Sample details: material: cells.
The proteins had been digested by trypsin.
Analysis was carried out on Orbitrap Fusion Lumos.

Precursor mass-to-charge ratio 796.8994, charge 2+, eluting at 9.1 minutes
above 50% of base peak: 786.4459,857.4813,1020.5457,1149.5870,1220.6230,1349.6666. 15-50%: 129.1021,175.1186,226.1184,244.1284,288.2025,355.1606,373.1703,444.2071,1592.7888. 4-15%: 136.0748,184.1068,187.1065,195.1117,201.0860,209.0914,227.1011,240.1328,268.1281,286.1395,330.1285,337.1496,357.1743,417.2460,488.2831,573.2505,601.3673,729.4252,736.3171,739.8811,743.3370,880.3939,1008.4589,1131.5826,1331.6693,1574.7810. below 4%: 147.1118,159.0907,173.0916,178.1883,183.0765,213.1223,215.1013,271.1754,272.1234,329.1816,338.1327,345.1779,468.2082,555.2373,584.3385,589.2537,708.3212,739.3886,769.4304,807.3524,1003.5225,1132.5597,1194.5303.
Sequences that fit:
1. DKEAEYAGQLAELR: confident, 99%
Modified residues: none
Elemental formula: C68H109N19O25
Calculated monoisotopic mass: 1591.7842 Da
Precursor mass error: +0.0 ppm
Bonds covered: 13 of 13
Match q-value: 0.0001
Precursor neutral mass: 1591.784 Da
Order taken from the database: none
Interpreted peaks:
* 1020.5457 = y9
* 1220.6230 = y11
* 857.4813 = y8
* 1149.5870 = y10
* 786.4459 = y7
* 1349.6666 = y12
* 1592.7888 = p
* 226.1184 = b2-18
* 288.2025 = y2
* 373.1703 = b3
* 355.1606 = b3-18
* 244.1284 = b2
* 175.1186 = y1
* 444.2071 = b4
* 601.3673 = y5
* 488.2831 = y4
* 573.2505 = b5
* 201.0860 = EA internal
* 1331.6693 = y12-18
* 330.1285 = EAE internal
* 736.3171 = b6
* 136.0748 = immonium Y
* 227.1011 = b2-17
* 729.4252 = y6
* 417.2460 = y3
* 1131.5826 = y10-18
* 708.3212 = a6
* 555.2373 = b5-18
* 739.3886 = y13^2
* 271.1754 = y2-17
* 807.3524 = b7
* 345.1779 = a3
* 1003.5225 = y9-17
* 584.3385 = y5-17
* 1132.5597 = y10-17
* 173.0916 = EA-28 internal
* 183.0765 = EA-18 internal
* 329.1816 = KEA internal